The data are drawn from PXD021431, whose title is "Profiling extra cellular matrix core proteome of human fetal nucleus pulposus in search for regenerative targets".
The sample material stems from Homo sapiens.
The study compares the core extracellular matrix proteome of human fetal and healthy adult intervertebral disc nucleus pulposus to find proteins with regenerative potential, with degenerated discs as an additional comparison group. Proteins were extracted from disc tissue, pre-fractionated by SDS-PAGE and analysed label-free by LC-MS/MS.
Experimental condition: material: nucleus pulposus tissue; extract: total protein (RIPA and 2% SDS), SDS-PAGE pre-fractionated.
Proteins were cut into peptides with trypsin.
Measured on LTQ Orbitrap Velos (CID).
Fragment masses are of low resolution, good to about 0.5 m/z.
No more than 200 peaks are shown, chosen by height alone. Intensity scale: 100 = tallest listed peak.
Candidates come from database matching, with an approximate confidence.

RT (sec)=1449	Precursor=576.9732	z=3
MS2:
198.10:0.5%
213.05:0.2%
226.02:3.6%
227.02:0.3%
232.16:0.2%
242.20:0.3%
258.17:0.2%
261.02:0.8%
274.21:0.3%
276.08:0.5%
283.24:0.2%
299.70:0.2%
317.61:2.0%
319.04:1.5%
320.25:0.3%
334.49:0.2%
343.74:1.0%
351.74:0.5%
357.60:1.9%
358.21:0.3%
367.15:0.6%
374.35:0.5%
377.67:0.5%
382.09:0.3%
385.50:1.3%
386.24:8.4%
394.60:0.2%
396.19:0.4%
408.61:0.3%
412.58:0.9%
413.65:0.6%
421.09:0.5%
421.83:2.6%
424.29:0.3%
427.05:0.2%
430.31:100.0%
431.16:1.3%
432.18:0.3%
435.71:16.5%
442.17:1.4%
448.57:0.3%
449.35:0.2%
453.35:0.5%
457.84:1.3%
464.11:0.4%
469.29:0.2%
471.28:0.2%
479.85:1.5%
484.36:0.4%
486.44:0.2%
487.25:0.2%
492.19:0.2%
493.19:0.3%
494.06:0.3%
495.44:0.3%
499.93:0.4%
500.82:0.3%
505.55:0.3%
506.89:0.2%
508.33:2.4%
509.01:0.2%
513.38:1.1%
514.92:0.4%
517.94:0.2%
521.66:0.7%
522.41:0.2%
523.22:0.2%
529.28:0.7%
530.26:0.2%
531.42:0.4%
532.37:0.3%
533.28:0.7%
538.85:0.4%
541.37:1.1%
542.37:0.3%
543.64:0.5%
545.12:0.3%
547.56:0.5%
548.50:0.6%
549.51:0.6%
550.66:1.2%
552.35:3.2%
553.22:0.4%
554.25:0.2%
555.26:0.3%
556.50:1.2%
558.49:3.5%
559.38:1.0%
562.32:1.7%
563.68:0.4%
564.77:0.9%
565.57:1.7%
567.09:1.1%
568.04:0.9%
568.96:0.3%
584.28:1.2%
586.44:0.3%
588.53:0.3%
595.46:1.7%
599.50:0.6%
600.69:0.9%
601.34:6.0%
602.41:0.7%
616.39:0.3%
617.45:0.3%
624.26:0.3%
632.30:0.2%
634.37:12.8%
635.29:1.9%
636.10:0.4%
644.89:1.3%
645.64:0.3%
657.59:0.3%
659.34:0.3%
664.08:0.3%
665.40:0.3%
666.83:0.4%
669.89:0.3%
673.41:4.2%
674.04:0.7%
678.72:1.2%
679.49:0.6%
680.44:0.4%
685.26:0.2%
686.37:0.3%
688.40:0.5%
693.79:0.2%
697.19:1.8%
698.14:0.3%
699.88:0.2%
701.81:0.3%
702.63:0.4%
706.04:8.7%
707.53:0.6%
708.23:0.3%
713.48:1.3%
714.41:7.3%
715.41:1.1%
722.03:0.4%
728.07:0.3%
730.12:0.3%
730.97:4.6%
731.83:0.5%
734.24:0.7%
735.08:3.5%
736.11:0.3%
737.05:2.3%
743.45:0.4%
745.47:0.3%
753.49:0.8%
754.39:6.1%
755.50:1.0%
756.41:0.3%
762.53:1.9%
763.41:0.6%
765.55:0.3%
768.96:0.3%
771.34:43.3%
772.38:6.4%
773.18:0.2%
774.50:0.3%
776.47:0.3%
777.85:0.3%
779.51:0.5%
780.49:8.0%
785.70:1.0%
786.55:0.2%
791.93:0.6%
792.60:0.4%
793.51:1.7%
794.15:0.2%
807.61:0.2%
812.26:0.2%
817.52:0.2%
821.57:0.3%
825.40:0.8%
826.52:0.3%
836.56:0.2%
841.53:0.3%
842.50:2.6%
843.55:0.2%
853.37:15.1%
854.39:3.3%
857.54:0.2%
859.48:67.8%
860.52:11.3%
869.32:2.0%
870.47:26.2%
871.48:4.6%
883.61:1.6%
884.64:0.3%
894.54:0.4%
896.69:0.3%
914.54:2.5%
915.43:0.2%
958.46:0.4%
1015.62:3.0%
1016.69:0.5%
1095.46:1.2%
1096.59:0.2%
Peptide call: (+57.02)-FNPNAIGVPQPYLNK 70%
Assigned peaks:
y(5)(2+) 317.61
b(7)(2+) 386.24
y(7)(2+) 430.31
b(8)(2+) 435.71
y(9)(2+) 508.33
b(5) 601.34
b(5) M+1 602.41
y(5) 634.37
y(5) M+1 635.29
y(13)(2+) 706.04
b(6) 714.41
b(6) M+1 715.41
b(13)(2+) 735.08
b(7) 771.34
b(7) M+1 772.38
b(8)-17 853.37
b(8)-17 M+1 854.39
y(7) 859.48
y(7) M+1 860.52
b(8) 870.47
b(8) M+1 871.48
y(9) 1015.62
y(9) M+1 1016.69